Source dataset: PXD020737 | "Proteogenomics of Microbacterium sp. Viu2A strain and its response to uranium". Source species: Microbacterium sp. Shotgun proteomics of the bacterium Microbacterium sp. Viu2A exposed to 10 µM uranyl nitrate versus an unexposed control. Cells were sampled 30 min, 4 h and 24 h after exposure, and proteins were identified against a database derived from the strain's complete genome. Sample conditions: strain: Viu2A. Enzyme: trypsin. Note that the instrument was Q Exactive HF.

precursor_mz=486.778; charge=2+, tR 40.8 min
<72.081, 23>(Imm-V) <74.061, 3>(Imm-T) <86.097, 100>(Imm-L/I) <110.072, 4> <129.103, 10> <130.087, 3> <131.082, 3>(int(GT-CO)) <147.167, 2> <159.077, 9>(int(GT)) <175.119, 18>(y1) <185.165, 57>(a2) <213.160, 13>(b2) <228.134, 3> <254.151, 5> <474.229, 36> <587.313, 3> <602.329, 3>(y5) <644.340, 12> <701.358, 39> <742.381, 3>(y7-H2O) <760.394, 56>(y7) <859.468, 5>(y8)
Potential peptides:
- LVGTDALQR (prob. 0.99)
Chemical formula: C41H73N13O14 | Monoisotopic mass: 971.5400 Da | Explained intensity: 71% | Bond coverage: 4 of 8 | Observed mass: 971.541 Da | Order not fixed by the main ion series: G3-T4, D5-Q8